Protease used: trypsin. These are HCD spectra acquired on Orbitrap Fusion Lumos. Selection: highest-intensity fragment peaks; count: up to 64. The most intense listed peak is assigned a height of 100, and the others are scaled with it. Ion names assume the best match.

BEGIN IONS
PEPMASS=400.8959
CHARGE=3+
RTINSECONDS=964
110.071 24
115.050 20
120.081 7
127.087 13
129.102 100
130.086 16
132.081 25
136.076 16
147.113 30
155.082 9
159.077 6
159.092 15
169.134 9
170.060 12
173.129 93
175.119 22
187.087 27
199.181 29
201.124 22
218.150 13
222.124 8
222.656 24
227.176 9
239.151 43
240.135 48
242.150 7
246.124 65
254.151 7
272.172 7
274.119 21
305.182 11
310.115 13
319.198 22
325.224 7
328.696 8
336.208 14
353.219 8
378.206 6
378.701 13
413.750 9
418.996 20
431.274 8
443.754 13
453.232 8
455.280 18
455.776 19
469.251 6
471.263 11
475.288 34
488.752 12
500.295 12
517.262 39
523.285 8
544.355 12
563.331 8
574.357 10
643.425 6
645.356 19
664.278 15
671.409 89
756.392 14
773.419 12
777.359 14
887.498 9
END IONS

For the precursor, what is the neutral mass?
1199.666 Da; that is (m/z − 1.00728) times 3.

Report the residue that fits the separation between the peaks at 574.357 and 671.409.
Taking the difference yields 97.052, in agreement with proline (P), residue mass 97.053.

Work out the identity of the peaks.
mz,ion
129.102,y1-H2O
130.086,y1-NH3
147.113,y1
159.092,Imm-W
201.124,y2-NH3
218.150,y2
246.124,a2
254.151,int PVG
274.119,b2
319.198,y3
325.224,int KPV
336.208,y7++
353.219,int PVGV
455.280,y9-H2O++
455.776,y9-NH3++
475.288,y5
574.357,y6
671.409,y7

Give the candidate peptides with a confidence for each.
SWQKPVGVTAK (near certain, 99%)

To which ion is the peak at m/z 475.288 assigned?
m/z 475.288 represents y5, namely the last 5 residues (GVTAK), charge 1+.